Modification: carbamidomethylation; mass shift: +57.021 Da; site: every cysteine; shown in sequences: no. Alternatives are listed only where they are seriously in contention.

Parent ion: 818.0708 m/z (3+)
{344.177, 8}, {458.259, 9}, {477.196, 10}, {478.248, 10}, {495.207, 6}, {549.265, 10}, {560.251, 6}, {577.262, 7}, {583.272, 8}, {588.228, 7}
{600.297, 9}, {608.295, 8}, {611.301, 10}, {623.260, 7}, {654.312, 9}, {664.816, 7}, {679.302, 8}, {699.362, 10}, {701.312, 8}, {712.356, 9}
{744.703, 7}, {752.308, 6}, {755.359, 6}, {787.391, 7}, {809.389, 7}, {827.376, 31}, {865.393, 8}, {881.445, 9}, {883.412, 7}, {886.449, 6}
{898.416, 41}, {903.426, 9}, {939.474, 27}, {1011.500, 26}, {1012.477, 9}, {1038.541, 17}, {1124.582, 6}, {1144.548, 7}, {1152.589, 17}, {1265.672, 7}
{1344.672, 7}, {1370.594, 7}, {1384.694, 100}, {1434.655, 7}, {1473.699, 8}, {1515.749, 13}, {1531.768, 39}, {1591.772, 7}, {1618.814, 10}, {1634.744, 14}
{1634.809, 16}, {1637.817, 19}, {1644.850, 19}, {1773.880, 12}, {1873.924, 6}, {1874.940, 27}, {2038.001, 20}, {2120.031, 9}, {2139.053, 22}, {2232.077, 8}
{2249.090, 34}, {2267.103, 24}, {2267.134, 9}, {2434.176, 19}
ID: GQQTYTEIFPYLLADNQWHK (99%)
PTMs: none
Formula: C114H162N28O33
Bond coverage: 13 of 19
Residues whose order the peaks leave open: G1-Q2, P10-Y11, N16-K20
Annotated peaks: int(TYTE) 495.207, b5-H2O 560.251, b6 679.302, y5 712.356, y6 827.376, y7 898.416, b8-H2O 903.426, y8 1011.500, y9 1124.582, b19-H2O++ 1144.548, y11 1384.694, y12 1531.768, y13 1644.850, y14 1773.880, y15 1874.940, y16 2038.001, y17 2139.053, y18-H2O 2249.090, y18 2267.103

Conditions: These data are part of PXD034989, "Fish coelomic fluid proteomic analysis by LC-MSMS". Peptides were produced with trypsin as the protease. MS instrument: timsTOF Pro.